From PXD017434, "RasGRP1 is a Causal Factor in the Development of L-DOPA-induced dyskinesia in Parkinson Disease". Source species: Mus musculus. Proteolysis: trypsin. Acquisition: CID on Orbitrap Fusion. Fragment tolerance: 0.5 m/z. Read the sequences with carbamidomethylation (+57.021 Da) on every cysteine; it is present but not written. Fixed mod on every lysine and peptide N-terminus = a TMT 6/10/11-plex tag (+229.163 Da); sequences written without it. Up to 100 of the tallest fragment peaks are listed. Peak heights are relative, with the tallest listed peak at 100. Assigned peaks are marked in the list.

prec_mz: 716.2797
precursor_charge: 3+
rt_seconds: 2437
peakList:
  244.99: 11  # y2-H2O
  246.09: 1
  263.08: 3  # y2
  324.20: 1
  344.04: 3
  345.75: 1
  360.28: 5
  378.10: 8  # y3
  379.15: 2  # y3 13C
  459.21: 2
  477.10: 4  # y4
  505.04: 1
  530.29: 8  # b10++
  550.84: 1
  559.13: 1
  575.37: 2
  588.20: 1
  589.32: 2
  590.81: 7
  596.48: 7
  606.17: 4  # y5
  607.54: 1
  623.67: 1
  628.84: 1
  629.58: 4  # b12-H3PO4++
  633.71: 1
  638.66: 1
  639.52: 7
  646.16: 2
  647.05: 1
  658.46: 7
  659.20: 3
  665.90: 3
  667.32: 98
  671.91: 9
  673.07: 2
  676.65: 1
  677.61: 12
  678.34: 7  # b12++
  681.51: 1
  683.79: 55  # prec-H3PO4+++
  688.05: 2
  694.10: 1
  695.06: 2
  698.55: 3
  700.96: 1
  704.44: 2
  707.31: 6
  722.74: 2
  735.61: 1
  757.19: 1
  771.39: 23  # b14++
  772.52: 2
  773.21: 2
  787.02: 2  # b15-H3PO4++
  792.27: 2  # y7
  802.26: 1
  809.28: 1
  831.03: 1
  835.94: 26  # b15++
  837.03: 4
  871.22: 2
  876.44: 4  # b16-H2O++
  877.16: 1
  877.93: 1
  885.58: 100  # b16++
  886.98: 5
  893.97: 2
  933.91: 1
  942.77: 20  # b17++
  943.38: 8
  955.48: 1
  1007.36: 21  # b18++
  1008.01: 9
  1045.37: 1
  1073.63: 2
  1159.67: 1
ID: RGGGSGGGDES(+79.97)EGEEVDED
Match confidence: very high, 98%
Molecular formula: C76[13C]4H125N23[15N]O43P; Calculated mass: 2145.8174 Da; Mass error: -0.1 ppm; Intensity explained: 55%; Bonds covered: 7 of 18; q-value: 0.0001; From protein: Transcriptional regulator protein Pur-beta (Purb, O35295); Location: 306-324; Observed mass: 2145.817 Da; Stretches of unproven order: R1-E10, S11-E12, G13-E14